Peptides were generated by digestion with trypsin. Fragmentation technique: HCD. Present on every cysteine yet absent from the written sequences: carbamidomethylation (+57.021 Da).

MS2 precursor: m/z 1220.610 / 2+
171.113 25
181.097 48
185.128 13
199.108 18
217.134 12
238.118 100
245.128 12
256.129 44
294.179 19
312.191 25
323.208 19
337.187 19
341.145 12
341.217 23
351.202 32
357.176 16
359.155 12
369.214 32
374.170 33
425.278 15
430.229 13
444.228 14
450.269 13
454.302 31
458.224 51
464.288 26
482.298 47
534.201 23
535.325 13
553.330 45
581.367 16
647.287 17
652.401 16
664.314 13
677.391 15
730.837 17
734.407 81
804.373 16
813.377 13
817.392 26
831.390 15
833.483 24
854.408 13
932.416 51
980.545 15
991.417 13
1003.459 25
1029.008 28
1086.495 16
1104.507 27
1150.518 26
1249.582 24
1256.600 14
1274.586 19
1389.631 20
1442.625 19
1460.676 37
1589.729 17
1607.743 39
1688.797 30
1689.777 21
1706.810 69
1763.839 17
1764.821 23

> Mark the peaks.
- 677.391: y6
- 734.407: y7 +G
- 833.483: y8 +V
- 980.545: y9 +F
- 171.113: b2 +AV
- 357.176: b4 +EG
- 458.224: b5 +T
- 831.390: b8 +PFE
- 991.417: b9 +C
- 1104.507: b10 +L
- 1389.631: b12 +K[+42.0106]D
- 1460.676: b13 +A
- 730.837: b13²⁺
- 1607.743: b14 +F
- 804.373: b14²⁺
- 1706.810: b15 +V
- 1763.839: b16 +G
- 813.377: b8-H2O
- 1086.495: b10-H2O
- 1256.600: b11-H2O
- 1589.729: b14-H2O
- 1688.797: b15-H2O
- 1689.777: b15-NH3
- 1029.008: b19-H2O²⁺
- 430.229: a5
- 181.097: int TP-H2O
- 185.128: int IA
- 199.108: int TP
- 217.134: int PF-CO
- 238.118: int GTP-H2O
- 245.128: int PF
- 256.129: int GTP
- 294.179: int PTL-H2O
- 312.191: int PTL
- 369.214: int GPTL
- 374.170: int PFE
- 425.278: int PTLI
- 444.228: int CLK[+42.0106]
- 534.201: int PFEC
- 647.287: int PFECL
- 817.392: int PFECLK[+42.0106]

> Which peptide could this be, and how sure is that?
AVEGTPFECLK[+42.0106]DAFVGPTLIAY
Certainty: 99%

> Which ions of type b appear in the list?
b2, b4, b5, b8, b9, b10, b12, b13, b14, b15 and b16.

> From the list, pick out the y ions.
y6, y7, y8 and y9.

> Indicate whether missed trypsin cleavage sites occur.
No, none.